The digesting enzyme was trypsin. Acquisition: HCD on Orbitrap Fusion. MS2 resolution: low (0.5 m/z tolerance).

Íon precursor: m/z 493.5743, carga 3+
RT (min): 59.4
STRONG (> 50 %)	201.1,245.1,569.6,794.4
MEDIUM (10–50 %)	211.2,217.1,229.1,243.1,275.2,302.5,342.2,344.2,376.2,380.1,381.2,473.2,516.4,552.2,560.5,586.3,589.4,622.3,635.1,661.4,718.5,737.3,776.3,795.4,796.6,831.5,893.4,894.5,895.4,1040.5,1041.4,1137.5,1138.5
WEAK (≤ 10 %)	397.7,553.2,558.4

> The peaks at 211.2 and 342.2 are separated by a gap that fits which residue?
The difference is 131.0, which corresponds to methionine (M), residue mass 131.0.

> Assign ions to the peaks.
{"b2": 211.2, "y2": 243.1, "b3": 342.2, "y3": 380.1, "y7^2": 397.7, "a5": 558.4, "y10-18^2": 560.5, "y10^2": 569.6, "b5": 586.3, "y5": 622.3, "y11^2": 635.1, "y6": 737.3, "y7-18": 776.3, "y7": 794.4, "y7 iso1": 795.4, "y8": 893.4, "y8 iso1": 894.5, "y9": 1040.5, "y9 iso1": 1041.4, "y10": 1137.5, "y10 iso1": 1138.5}

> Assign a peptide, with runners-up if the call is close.
LPMPFVGDELHHS 0.99

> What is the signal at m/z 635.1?
You are looking at y11^2 at m/z 635.1, which corresponds to the last 11 residues (MPFVGDELHHS), charge 2+.

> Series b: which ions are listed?
b2, b3 and b5.